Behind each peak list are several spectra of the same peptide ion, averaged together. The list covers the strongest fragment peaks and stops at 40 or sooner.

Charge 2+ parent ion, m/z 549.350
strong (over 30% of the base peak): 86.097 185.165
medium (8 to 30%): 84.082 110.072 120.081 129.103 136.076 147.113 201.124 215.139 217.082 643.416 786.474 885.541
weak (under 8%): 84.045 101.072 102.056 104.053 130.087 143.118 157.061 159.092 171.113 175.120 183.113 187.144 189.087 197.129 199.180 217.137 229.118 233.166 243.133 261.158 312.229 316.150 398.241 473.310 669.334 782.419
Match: VIVE(me)GINLVK [0.99]
Modifications: methylation on E4; Chemical formula: C51H92N12O14; Intensity explained: 65%; Backbone bonds with an ion: 5 of 9; Protein match: Large ribosomal subunit protein uL24 (rplX, P60624); Stretches of unproven order: V1-I2, G5-I6, N7-V9
Assigned peaks: y1 +K (147.113); y4 +NLV (473.310); y6 +GI (643.416); y7 +E(me) (786.474); y8 +V (885.541); b3 +VIV (312.229); y1-H2O (129.103); y1-NH3 (130.087); a2 (185.165); int. GI-CO (143.118); int. GI (171.113); int. VE(me)-CO (215.139); int. VE(me) (243.133); int. GINL (398.241); K-NH3 immonium (84.082); L/I immonium (86.097)

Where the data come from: Species sampled: Escherichia coli. Fragmentation method: HCD.